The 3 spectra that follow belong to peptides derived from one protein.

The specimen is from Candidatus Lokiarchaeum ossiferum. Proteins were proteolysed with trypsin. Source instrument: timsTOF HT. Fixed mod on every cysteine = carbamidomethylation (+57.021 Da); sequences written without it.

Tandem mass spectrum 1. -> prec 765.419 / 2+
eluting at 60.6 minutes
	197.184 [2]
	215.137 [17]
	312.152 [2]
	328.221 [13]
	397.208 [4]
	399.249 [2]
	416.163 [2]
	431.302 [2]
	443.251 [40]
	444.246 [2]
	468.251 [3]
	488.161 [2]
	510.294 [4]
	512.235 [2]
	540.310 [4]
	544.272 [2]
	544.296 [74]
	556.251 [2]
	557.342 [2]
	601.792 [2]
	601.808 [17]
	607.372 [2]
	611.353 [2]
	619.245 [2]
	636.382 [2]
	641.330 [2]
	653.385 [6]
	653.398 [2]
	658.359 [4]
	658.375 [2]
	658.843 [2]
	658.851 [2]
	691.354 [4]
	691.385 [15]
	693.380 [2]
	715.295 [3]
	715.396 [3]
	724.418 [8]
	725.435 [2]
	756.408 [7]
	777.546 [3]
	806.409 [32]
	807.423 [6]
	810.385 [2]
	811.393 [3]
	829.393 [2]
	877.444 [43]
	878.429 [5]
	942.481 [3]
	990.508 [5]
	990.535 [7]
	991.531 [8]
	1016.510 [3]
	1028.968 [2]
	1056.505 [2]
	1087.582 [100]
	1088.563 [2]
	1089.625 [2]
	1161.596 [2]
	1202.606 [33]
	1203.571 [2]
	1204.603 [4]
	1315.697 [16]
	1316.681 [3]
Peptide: TLLDPLADACSIIK
Match confidence: 99%
Alternatives: -
Assignments: b2 (215.14) | b3 (328.22) | int DPLA (397.21) | b4 (443.25) | b5 (540.31) | y10(2+) (544.30) | y11(2+) (601.81) | b6 (653.39) | y12(2+) (658.36) | y6 (691.39) | b7 (724.42) | precursor-H2O(2+) (756.41) | y7 (806.41) | y8 (877.44) | y9 (990.54) | y9+i (991.53) | y10 (1087.58) | y11 (1202.61) | y12 (1315.70)

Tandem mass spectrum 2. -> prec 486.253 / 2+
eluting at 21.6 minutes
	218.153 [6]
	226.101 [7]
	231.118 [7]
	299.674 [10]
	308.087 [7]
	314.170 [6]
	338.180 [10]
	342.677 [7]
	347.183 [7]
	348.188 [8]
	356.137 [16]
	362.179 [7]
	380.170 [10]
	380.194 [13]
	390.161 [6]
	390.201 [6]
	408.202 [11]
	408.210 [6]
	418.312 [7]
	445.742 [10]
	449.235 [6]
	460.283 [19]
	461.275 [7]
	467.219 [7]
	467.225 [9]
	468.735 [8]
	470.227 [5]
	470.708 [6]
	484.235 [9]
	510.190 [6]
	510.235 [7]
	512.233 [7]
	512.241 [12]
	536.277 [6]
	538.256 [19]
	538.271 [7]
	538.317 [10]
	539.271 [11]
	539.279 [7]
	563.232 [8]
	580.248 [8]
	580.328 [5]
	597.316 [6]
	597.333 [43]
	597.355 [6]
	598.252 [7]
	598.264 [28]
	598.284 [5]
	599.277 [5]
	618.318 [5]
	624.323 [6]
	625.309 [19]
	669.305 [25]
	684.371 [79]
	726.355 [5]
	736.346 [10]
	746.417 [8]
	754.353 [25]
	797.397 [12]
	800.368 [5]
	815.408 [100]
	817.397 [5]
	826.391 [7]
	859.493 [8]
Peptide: GVMSHIEAK
Match confidence: 99%
Alternatives: -
Assignments: y2 (218.15) | int VM (231.12) | int IEA (314.17) | int HIE (380.19) | y7(2+) (408.21) | y8-NH3(2+) (449.24) | y4 (460.28) | int SHIE (467.23) | a5 (484.24) | b5 (512.23) | a6 (597.32) | y5 (597.33) | b6 (625.31) | y6 (684.37) | b7-H2O (736.35) | b7 (754.35) | y7-H2O (797.40) | y7 (815.41)

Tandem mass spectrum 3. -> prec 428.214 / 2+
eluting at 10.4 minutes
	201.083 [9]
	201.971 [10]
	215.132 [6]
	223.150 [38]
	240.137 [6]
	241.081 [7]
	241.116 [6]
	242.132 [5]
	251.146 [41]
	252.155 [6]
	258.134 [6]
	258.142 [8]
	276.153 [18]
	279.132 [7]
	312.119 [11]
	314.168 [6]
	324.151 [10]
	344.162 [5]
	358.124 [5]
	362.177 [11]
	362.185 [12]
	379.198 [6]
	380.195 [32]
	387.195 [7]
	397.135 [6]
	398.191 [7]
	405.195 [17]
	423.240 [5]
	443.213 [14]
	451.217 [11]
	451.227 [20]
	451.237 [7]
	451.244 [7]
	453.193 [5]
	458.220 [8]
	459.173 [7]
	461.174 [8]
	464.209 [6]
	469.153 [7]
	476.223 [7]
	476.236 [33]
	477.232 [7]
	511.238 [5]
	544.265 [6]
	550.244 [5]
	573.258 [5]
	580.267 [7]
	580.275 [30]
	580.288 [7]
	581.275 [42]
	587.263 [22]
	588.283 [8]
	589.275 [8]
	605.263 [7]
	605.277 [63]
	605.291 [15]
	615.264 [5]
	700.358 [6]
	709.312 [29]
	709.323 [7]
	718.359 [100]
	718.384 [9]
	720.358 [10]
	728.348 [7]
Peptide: HIEAEEK
Match confidence: 99%
Alternatives: -
Assignments: b2 (251.15) | y2-H2O (258.14) | y2 (276.15) | int IEA (314.17) | b3-H2O (362.19) | b3 (380.20) | y3 (405.20) | int IEAE (443.21) | b4 (451.23) | y4-H2O (458.22) | int EAEE (459.17) | y4 (476.24) | b5 (580.28) | y5-H2O (587.26) | y5 (605.28) | y6-H2O (700.36) | b6 (709.31) | y6 (718.36)

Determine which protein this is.
Small ribosomal subunit protein uS8 (rps8, A0ABY6HVB2).

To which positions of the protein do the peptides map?
TLLDPLADACSIIK (2-15), HIEAEEK (85-91), GVMSHIEAK (109-117).

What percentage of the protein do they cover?
30 of 130 residues covered (23%).